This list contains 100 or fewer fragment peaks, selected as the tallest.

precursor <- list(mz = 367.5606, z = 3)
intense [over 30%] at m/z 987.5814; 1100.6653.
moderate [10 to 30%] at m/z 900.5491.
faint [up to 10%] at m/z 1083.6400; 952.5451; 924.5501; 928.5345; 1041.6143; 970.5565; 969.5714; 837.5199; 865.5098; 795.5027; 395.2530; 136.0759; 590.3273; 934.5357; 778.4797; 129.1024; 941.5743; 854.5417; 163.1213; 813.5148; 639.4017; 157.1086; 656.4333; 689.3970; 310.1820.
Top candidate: RRVVQRSSL
Confidence in the match: 0.90
Mods: none; Formula: C45H85N19O13; Calculated monoisotopic mass: 1099.6574 Da; Precursor mass error: +2.3 ppm; Share of listed intensity explained: 41%; Backbone bonds with an ion: 6 of 8; Protein's organism: Homo sapiens; Neutral mass: 1099.660 Da
Fragment ions: 157.11: b2++; 395.25: b3-NH3+; 590.33: y5+; 639.40: b5+; 689.40: y6+; 778.48: b6-NH3+; 795.50: b6+; 865.51: b7-NH3+; 941.57: a8+; 952.55: b8-NH3+; 969.57: b8+; 1100.67: parent+

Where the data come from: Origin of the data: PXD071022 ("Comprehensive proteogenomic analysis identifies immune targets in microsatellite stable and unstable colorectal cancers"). The sample was taken from Homo sapiens. The sample: material: primary tumor tissue (colon); clinical group: colorectal adenocarcinoma; extract: HLA class I peptides (W6/32 immunoprecipitation). Digestion protocol: none (no protease). Note that the instrument was Orbitrap Ascend.